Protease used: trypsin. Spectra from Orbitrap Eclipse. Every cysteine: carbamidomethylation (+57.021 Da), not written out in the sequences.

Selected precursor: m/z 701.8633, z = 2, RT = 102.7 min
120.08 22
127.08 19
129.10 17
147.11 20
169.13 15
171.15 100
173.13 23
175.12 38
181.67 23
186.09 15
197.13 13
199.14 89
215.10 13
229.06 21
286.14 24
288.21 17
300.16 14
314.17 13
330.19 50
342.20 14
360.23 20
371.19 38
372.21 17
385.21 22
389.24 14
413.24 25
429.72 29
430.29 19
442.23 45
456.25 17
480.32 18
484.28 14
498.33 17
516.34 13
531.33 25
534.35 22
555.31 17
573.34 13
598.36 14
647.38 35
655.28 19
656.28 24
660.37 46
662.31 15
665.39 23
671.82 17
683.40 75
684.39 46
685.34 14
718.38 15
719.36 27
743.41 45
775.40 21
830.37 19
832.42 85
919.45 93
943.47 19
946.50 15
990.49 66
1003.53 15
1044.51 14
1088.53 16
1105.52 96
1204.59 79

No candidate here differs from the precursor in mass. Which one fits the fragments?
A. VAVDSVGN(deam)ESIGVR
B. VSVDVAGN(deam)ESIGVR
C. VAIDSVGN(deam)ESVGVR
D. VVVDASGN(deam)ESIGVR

Pick D, VVVDASGN(deam)ESIGVR. Matched fragment ions of the b and y series: 6 for A, 5 for B, 1 for C and 12 for D.

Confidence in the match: 0.99
Peaks accounted for: {"171.15": "a2", "175.12": "y1", "199.14": "b2", "215.10": "internal VD", "286.14": "internal VDA", "314.17": "internal VVD", "385.21": "internal VVDA", "413.24": "b4", "484.28": "b5", "531.33": "y5", "660.37": "y6", "775.40": "y7", "832.42": "y8", "919.45": "y9", "990.49": "y10", "1105.52": "y11", "1204.59": "y12"}